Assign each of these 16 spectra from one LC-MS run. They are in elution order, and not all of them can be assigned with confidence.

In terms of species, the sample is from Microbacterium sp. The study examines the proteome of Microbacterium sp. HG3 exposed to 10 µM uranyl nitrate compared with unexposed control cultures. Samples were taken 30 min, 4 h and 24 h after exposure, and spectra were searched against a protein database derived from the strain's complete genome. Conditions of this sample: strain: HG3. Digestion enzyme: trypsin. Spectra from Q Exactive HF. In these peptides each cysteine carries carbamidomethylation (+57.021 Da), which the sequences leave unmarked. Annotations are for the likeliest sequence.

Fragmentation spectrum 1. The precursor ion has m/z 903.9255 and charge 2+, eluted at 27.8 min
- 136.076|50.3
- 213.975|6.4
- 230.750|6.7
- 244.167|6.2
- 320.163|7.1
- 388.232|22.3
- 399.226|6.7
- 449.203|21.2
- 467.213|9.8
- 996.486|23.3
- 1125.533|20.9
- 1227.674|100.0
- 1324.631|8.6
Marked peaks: {"y3": 388.232, "y8": 996.486, "y9": 1125.533, "y11": 1324.631, "b3": 320.163, "immonium Y": 136.076}
Top candidate: VGYYAQEHENLDVNR
Posterior probability: 0.90
Precursor neutral mass: 1805.836 Da | Order not shown by the fragments: V1-Y3, A5-Q6, H8-D12, V13-R15

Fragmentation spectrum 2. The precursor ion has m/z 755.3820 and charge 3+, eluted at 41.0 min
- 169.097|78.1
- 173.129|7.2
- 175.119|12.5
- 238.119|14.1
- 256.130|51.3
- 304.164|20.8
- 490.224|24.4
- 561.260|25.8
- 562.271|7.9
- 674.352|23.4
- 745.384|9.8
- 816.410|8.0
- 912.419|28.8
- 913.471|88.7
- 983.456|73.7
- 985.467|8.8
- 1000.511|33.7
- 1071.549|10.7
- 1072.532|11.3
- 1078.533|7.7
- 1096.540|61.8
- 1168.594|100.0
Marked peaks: {"y1": 175.119, "y2": 304.164, "y4": 490.224, "y5": 561.260, "y6": 674.352, "y7": 745.384, "y8": 816.410, "y9": 913.471, "y10": 1000.511, "y11": 1071.549, "y12": 1168.594, "b11": 912.419, "b12": 983.456, "b13": 1096.540, "b13-H2O": 1078.533, "internal PA": 169.097, "internal PAS-H2O": 238.119, "internal PAS": 256.130}
Top candidate: AGGGVHSTSSAALPASPAALAGEER
Posterior probability: 0.99
Precursor neutral mass: 2263.124 Da | Order not shown by the fragments: A1-A11, G22-E23

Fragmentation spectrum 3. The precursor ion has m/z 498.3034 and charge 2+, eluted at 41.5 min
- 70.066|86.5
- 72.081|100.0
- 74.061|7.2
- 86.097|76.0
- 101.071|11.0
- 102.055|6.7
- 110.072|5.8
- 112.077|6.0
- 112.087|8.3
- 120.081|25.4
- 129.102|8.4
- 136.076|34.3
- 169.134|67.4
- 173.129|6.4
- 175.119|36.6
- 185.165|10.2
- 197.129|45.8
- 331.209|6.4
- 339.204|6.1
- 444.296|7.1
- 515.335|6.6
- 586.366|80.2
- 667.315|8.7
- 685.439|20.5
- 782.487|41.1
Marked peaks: {"y1": 175.119, "y3": 331.209, "y4": 444.296, "y5": 515.335, "y6": 586.366, "y7": 685.439, "y8": 782.487, "internal VP-CO": 169.134, "internal VP": 197.129, "internal PVAA": 339.204, "immonium P": 70.066, "immonium V": 72.081, "immonium L/I": 86.097, "immonium R-NH3": 112.087}
Top candidate: GGVPVAAIGVR
Posterior probability: 0.99
Precursor neutral mass: 994.592 Da | Order not shown by the fragments: G1-V3, G9-V10

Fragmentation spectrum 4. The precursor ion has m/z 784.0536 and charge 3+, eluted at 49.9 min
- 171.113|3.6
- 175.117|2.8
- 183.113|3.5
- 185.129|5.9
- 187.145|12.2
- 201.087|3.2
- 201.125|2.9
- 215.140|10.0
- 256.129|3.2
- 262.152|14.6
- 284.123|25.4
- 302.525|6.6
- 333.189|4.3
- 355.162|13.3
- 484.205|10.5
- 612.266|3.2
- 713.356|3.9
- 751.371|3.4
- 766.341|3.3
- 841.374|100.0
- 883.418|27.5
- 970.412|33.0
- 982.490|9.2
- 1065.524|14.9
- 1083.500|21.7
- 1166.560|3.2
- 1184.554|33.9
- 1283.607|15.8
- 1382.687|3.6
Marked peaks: {"y1": 175.117, "y3": 333.189, "y7": 841.374, "y8": 970.412, "y9": 1083.500, "y10": 1184.554, "y11": 1283.607, "y12": 1382.687, "b2": 185.129, "internal AV": 171.113, "internal VT-H2O": 183.113, "internal TL-CO": 187.145, "internal EA": 201.087, "internal VT": 201.125, "internal TL": 215.140, "internal PGE": 284.123, "internal APGE": 355.162, "internal PGEAE": 484.205}
Top candidate: LAPGEAEGATAVVTLEPCNHTGR
Posterior probability: 0.90
Precursor neutral mass: 2349.139 Da | Order not shown by the fragments: L1-A2, P3-A11, P17-H20, T21-G22

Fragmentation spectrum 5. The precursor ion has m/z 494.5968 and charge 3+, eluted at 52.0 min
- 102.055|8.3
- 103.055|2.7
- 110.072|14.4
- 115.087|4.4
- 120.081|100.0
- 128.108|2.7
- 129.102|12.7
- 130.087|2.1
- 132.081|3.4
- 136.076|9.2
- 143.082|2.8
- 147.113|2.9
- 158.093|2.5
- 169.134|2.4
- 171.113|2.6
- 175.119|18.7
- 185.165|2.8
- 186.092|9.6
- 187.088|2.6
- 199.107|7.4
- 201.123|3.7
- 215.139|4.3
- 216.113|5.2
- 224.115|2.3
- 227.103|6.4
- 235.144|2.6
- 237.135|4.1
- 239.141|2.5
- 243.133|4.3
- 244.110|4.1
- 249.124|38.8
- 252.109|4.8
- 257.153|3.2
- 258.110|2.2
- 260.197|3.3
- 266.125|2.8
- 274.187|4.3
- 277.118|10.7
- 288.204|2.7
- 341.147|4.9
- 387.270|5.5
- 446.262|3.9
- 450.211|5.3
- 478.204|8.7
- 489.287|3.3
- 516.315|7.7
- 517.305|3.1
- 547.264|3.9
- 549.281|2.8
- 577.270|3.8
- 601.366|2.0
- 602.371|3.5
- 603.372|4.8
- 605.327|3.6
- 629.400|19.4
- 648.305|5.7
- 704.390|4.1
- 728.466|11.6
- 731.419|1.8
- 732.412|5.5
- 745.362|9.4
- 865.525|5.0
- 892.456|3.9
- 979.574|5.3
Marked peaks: {"y1": 175.119, "y2": 274.187, "y3": 387.270, "y4": 516.315, "y5": 629.400, "y6": 728.466, "y7": 865.525, "y8": 979.574, "b2": 277.118, "y1-NH3": 158.093, "a2": 249.124, "internal EP-CO": 199.107, "internal LE-CO": 215.139, "internal NH-CO": 224.115, "internal EP": 227.103, "internal HV": 237.135, "internal LE": 243.133, "internal NH": 252.109, "internal PEN": 341.147, "internal PENH": 478.204, "internal PENHV": 577.270, "immonium E": 102.055, "immonium H": 110.072, "immonium F": 120.081}
Top candidate: FEPENHVLEIVR
Posterior probability: 0.99
Precursor neutral mass: 1480.769 Da | Order not shown by the fragments: F1-E2, P3-E4

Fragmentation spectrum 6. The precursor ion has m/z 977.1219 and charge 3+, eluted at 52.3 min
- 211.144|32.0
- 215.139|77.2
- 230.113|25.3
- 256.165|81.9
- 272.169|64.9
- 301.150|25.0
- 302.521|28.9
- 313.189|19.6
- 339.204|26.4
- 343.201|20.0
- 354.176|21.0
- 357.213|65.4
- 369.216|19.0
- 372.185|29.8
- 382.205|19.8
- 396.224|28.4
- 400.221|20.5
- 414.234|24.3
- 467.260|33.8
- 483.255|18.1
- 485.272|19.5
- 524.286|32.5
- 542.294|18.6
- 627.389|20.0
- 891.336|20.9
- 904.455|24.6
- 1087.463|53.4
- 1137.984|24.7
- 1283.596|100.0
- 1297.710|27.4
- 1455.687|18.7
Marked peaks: {"y9": 904.455, "y12": 1283.596, "y20^2": 1087.463, "y21^2": 1137.984, "b3": 256.165, "b4": 357.213, "b5": 414.234, "b6": 485.272, "b7": 542.294, "b4-H2O": 339.204, "b5-H2O": 396.224, "b6-H2O": 467.260, "b7-H2O": 524.286, "internal LT": 215.139, "internal TGA": 230.113}
Top candidate: AALTGAGLTPYAEEEGDYSESSGAEAARR
Posterior probability: 0.90
Precursor neutral mass: 2928.344 Da | Order not shown by the fragments: A1-L3, P10-D17, Y18-E20, S21-R29

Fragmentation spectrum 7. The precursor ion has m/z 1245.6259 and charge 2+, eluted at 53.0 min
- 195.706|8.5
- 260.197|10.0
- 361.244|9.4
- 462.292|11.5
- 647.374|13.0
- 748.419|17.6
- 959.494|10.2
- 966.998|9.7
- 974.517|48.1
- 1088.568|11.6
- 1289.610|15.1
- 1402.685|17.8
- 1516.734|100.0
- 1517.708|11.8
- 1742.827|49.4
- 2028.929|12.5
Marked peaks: {"y2": 260.197, "y3": 361.244, "y4": 462.292, "y6": 647.374, "y7": 748.419, "y9": 974.517, "y10": 1088.568, "y17^2": 966.998, "b11": 1289.610, "b12": 1402.685, "b13": 1516.734, "b15": 1742.827, "b18": 2028.929}
Top candidate: LAEEDPTFRTELNPETGQTTIK
Posterior probability: 0.90
Precursor neutral mass: 2489.237 Da | Order not shown by the fragments: L1-D5, P6-E11, P14-E15, G17-Q18, I21-K22

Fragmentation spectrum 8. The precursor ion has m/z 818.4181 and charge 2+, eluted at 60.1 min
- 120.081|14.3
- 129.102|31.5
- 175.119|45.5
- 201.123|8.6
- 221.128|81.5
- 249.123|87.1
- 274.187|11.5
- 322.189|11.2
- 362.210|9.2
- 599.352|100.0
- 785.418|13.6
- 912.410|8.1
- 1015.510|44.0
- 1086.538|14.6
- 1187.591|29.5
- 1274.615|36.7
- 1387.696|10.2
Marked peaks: {"y1": 175.119, "y2": 274.187, "y5": 599.352, "y7": 785.418, "y9": 1015.510, "y10": 1086.538, "y11": 1187.591, "y12": 1274.615, "y13": 1387.696, "b2": 249.123, "b3": 362.210, "a2": 221.128, "internal IS": 201.123, "immonium F": 120.081}
Top candidate: TFISTATEADPVEVR
Posterior probability: 0.99
Precursor neutral mass: 1634.822 Da | Order not shown by the fragments: T1-F2, T7-E8, A9-D10, P11-E13

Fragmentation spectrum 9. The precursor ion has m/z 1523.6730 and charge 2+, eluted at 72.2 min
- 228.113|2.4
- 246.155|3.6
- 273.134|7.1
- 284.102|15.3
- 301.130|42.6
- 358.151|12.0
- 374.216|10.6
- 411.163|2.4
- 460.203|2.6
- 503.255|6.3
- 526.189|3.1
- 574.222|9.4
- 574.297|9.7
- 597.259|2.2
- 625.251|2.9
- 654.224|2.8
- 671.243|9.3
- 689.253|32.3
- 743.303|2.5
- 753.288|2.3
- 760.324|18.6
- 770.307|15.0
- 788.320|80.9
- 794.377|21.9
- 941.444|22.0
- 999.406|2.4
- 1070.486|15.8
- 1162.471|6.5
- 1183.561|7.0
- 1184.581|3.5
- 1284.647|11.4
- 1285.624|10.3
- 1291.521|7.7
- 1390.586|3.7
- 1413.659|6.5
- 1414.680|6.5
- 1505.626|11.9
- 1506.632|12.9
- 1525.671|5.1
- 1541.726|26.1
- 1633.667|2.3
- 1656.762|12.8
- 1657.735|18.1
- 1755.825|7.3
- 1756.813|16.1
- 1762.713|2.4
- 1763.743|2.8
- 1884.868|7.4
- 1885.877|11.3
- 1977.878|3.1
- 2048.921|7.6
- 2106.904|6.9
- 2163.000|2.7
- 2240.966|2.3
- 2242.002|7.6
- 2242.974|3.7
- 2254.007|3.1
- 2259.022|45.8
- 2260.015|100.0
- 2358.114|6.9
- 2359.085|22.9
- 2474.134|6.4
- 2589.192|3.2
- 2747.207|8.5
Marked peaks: {"y2": 246.155, "y3": 374.216, "y4": 503.255, "y5": 574.297, "y7": 794.377, "y8": 941.444, "y9": 1070.486, "y10": 1183.561, "y11": 1284.647, "y12": 1413.659, "y13": 1541.726, "y14": 1656.762, "y15": 1755.825, "y16": 1884.868, "y19": 2259.022, "y20": 2358.114, "b2": 301.130, "b3": 358.151, "b5": 574.222, "b6": 689.253, "b7": 788.320, "b9": 999.406, "b10": 1162.471, "b11": 1291.521, "b12": 1390.586, "b13": 1505.626, "b14": 1633.667, "b15": 1762.713, "y19-H2O": 2240.966, "y19-NH3": 2242.002, "b6-H2O": 671.243, "b7-H2O": 770.307, "a2": 273.134, "a7": 760.324, "internal HGTD": 411.163, "b13 13C": 1506.632, "y16 13C": 1885.877, "y19 13C": 2260.015}
Top candidate: YHGTDDVPNYEVDQETLEFGYAEQAR
Posterior probability: 0.99
Precursor neutral mass: 3045.331 Da | Order not shown by the fragments: Y1-H2, T4-D5, P8-N9, G20-Y21, A25-R26

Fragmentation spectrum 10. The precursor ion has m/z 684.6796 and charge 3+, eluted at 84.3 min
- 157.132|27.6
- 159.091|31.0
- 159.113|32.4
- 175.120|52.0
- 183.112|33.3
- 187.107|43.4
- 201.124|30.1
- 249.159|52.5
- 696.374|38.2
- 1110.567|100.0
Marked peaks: {"y1": 175.120, "y6": 696.374, "y10": 1110.567, "b2": 187.107, "a2": 159.113}
Top candidate: VSEAIDLDVDDLAHGDVLR
Posterior probability: 0.60
Other possibilities: something else (prob. 0.40)
Precursor neutral mass: 2051.017 Da

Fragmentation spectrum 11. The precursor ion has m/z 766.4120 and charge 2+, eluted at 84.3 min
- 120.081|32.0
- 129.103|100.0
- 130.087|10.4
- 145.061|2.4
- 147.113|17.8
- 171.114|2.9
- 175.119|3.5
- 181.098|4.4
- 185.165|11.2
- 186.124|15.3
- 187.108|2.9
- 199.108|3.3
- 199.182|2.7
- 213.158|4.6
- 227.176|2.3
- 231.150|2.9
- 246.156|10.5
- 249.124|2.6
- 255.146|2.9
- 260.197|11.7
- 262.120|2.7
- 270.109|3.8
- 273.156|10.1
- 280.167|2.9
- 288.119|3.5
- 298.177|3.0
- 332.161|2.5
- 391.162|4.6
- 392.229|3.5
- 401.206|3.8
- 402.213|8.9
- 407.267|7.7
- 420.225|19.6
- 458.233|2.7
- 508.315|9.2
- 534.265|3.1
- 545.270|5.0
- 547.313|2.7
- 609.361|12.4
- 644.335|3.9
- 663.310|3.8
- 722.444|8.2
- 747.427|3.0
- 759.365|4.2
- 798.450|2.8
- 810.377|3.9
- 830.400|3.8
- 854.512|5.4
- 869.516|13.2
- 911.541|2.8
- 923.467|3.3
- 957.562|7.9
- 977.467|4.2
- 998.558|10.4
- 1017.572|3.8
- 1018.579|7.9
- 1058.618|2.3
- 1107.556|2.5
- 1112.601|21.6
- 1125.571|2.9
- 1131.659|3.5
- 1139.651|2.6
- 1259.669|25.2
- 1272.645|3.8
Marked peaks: {"y1": 147.113, "y2": 260.197, "y3": 407.267, "y4": 508.315, "y5": 609.361, "y6": 722.444, "y7": 869.516, "y8": 998.558, "y9": 1112.601, "y10": 1259.669, "b2": 145.061, "b3": 273.156, "b4": 420.225, "b5": 534.265, "b6": 663.310, "b6^2": 332.161, "b7": 810.377, "b8": 923.467, "b10": 1125.571, "y1-H2O": 129.103, "y1-NH3": 130.087, "b3-H2O": 255.146, "b4-H2O": 402.213, "b10-H2O": 1107.556, "a4": 392.229, "internal GK": 186.124, "internal TF": 249.124, "internal FN": 262.120, "internal FNE": 391.162, "immonium F": 120.081}
Top candidate: SGKFNEFLTTFLK
Posterior probability: 0.99
Precursor neutral mass: 1530.809 Da | Order not shown by the fragments: S1-G2

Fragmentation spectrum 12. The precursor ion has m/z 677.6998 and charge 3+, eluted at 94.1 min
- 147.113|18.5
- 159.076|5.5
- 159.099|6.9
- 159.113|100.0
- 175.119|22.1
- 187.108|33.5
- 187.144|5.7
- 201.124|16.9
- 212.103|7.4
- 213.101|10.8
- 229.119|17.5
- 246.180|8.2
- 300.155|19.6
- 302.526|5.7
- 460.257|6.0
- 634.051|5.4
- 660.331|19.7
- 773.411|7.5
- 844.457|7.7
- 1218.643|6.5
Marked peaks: {"y1": 147.113, "y2": 246.180, "y11": 1218.643, "y14^2": 773.411, "b2": 187.108, "a2": 159.113, "internal DL-CO": 201.124, "internal DL": 229.119, "internal ADL": 300.155}
Top candidate: SVADLVVEAGLMSREEVVK
Posterior probability: 0.90
Precursor neutral mass: 2030.078 Da | Order not shown by the fragments: S1-V2, A3-L5, V6-E8, A9-V17

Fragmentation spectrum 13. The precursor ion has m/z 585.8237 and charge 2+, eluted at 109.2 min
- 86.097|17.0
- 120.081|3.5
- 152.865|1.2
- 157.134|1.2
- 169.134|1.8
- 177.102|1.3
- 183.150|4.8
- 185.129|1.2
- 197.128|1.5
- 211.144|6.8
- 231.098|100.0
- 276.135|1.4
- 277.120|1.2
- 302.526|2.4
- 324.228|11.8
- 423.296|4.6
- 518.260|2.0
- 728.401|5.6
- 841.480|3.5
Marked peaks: {"y2": 231.098, "b2": 185.129, "b5": 518.260, "b7": 728.401, "b8": 841.480, "a2": 157.134, "internal VP-CO": 169.134, "internal PI-CO": 183.150, "internal VP": 197.128, "internal PI": 211.144, "internal AGF": 276.135, "internal FE": 277.120, "internal PIL": 324.228, "internal PILV": 423.296, "immonium L/I": 86.097, "immonium F": 120.081}
Top candidate: LAGFEPILVPD
Posterior probability: 0.99
Precursor neutral mass: 1169.633 Da | Order not shown by the fragments: L1-A2, G3-E5, P6-I7, P10-D11

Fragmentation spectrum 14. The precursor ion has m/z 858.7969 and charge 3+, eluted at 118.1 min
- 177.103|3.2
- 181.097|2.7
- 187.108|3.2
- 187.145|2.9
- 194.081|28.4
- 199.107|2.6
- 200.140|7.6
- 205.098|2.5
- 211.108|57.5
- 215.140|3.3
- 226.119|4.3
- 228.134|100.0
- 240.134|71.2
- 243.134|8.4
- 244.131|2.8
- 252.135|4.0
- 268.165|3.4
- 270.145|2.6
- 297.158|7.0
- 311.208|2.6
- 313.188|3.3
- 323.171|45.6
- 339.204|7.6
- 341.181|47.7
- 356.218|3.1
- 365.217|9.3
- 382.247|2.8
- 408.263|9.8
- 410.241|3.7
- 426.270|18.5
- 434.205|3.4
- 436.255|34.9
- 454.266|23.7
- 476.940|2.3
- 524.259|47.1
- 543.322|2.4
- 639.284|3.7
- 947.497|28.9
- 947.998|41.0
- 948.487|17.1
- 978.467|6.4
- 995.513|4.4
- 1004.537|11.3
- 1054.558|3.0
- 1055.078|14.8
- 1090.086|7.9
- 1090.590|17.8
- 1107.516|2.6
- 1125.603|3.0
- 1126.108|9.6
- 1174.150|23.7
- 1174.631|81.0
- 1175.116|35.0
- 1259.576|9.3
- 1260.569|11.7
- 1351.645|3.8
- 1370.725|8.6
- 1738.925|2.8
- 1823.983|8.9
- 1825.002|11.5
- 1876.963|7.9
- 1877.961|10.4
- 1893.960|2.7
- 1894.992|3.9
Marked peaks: {"y3": 524.259, "y4": 639.284, "y7": 995.513, "y15": 1893.960, "y15^2": 947.497, "y17^2": 1054.558, "y18^2": 1090.086, "y19^2": 1125.603, "y20^2": 1174.150, "b2": 228.134, "y7-NH3": 978.467, "y8-NH3": 1107.516, "y10-NH3": 1351.645, "y15-NH3": 1876.963, "b2-NH3": 211.108, "a2": 200.140, "internal AAT-H2O": 226.119, "internal PAA": 240.134, "internal AAT": 244.131, "internal QPA": 297.158, "internal PAAT": 341.181, "internal PAATL": 454.266, "y15^2 13C": 947.998, "y18^2 13C": 1090.590, "y15-NH3 13C": 1877.961}
Top candidate: VQPAATLPTTLLMLETVRDWYR
Posterior probability: 0.90
Precursor neutral mass: 2573.369 Da | Order not shown by the fragments: V1-Q2, T6-L7, P8-E15, T16-R18, W20-R22

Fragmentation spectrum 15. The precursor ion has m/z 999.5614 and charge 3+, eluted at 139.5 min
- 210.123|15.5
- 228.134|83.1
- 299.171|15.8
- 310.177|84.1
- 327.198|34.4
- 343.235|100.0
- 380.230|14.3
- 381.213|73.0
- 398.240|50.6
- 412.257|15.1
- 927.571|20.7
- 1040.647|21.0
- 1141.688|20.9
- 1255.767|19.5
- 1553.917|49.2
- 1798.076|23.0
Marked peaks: {"y3": 343.235, "y8": 927.571, "y9": 1040.647, "y10": 1141.688, "y14": 1553.917, "y16": 1798.076, "b2": 228.134, "b3": 327.198, "b4": 398.240, "b2-H2O": 210.123, "b3-NH3": 310.177, "b4-H2O": 380.230, "b4-NH3": 381.213, "internal GGLA": 299.171}
Top candidate: QVVALAGDGGLAM(ox)MLGELLTLTQNKLPVK
Posterior probability: 0.60
Other possibilities: QVVALAGDGGLAMM(ox)LGELLTLTQNKLPVK (prob. 0.30)
Precursor neutral mass: 2995.662 Da

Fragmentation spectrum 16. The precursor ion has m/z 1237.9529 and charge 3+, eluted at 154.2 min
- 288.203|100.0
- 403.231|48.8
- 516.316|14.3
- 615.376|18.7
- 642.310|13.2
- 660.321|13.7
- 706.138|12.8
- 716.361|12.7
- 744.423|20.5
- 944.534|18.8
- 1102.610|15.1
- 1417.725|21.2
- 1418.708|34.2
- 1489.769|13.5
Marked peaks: {"y2": 288.203, "y3": 403.231, "y4": 516.316, "y5": 615.376, "y6": 744.423, "y8": 944.534, "y10": 1102.610, "y13": 1417.725, "b7": 660.321, "b7-H2O": 642.310}
Top candidate: TGTDATLITYGAMVSTALQAADAAADEGTSLEVIDLR
Posterior probability: 0.90
Precursor neutral mass: 3710.837 Da | Order not shown by the fragments: T1-L7, I8-A24, A25-E27, G28-T29, S30-L31, L36-R37